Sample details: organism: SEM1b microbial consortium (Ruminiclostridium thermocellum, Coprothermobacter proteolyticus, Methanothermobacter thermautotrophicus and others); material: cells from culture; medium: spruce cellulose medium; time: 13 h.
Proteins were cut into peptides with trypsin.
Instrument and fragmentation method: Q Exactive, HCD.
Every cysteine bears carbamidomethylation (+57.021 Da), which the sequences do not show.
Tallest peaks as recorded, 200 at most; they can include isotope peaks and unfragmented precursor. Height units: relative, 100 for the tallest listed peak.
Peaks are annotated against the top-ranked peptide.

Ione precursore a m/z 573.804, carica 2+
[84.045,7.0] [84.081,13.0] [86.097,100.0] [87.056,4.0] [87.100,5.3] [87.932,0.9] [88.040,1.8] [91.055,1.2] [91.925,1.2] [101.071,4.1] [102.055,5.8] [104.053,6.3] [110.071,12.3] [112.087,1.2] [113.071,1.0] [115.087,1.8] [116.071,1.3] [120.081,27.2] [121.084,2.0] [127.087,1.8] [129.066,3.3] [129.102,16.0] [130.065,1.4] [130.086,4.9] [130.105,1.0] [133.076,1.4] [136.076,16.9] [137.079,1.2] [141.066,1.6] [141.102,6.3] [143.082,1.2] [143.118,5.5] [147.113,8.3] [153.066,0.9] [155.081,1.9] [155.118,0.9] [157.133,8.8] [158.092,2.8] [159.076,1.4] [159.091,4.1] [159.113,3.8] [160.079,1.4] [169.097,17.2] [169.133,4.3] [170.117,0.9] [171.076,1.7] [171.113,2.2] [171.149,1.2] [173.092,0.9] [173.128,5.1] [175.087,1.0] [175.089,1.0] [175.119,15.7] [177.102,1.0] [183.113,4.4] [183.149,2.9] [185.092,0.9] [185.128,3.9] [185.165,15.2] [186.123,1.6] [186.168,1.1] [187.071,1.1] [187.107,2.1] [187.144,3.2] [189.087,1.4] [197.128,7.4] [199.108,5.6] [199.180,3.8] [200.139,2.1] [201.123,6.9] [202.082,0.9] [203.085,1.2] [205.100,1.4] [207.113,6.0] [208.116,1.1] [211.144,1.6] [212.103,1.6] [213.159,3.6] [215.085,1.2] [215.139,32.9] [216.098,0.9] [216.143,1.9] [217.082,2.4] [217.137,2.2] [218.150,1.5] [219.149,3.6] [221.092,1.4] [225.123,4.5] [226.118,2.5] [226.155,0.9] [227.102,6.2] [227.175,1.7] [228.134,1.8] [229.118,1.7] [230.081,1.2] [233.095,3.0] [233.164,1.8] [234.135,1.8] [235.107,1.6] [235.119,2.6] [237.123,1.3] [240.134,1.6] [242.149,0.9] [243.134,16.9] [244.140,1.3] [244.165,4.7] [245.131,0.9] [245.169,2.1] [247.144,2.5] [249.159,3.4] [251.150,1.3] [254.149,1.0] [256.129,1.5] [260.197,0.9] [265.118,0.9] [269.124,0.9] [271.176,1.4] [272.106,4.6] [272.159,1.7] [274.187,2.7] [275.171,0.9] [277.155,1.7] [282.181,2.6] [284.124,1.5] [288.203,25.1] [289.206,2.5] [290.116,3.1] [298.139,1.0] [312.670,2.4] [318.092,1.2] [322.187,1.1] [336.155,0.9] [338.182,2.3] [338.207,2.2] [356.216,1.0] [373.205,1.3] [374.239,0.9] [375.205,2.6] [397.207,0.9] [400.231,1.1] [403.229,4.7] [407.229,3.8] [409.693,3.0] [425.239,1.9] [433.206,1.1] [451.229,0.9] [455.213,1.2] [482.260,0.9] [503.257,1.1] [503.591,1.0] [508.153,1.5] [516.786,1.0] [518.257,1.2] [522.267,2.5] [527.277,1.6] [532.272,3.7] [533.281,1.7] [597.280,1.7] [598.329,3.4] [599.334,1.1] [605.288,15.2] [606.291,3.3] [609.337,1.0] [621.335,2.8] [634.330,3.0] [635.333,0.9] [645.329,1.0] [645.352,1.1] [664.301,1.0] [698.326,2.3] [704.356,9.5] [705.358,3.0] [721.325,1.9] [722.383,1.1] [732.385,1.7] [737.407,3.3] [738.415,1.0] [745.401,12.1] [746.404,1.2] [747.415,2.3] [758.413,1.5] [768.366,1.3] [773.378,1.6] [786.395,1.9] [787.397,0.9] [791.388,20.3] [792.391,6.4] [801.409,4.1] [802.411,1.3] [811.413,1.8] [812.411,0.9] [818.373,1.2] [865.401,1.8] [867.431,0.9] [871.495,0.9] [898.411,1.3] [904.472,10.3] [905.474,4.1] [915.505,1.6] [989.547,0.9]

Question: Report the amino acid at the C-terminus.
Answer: Residue: arginine (R).

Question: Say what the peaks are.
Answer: 86.097 (imm L/I), 215.139 (a2+), 288.203 (y2+), 791.388 (y7+), 169.097 (int. SV-H2O), 243.134 (b2+), 175.119 (y1+), 605.288 (y5+), 904.472 (y8+), 704.356 (y6+), 84.045 (imm E-H2O), 201.123 (int. LS), 792.391 (y7+ iso1), 102.055 (a1+), 87.100 (imm L/I iso1), 173.128 (int. LS-CO), 403.229 (y3+), 225.123 (b2-H2O+), 183.113 (int. LS-H2O), 905.474 (y8+ iso1), 159.113 (int. SV-CO), 199.180 (int. LL-CO), 606.291 (y5+ iso1), 705.358 (y6+ iso1), 158.092 (y1-NH3+), 289.206 (y2+ iso1), 338.207 (b3-H2O+), 187.107 (int. SV), 425.239 (b4-H2O+), 216.143 (a2+ iso1), 88.040 (imm D), 229.118 (int. DL), 227.175 (int. LL), 773.378 (y7-H2O+), 271.176 (y2-NH3+), 244.140 (b2+ iso1), 318.092 (int. SDD), 112.087 (imm R-NH3), 518.257 (y4+), 356.216 (b3+)

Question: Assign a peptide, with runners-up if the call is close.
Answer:
- ELLSVSDDLR (0.99)

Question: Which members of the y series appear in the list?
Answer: y1, y2, y3, y4, y5, y6, y7 and y8.

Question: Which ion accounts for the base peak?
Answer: Peak at m/z 86.097, assigned imm L/I: the immonium ion of leucine or isoleucine.

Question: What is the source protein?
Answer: Uncharacterized protein (COPRO5265_1216, B5Y9S5, Coprothermobacter proteolyticus), residues 226 to 235.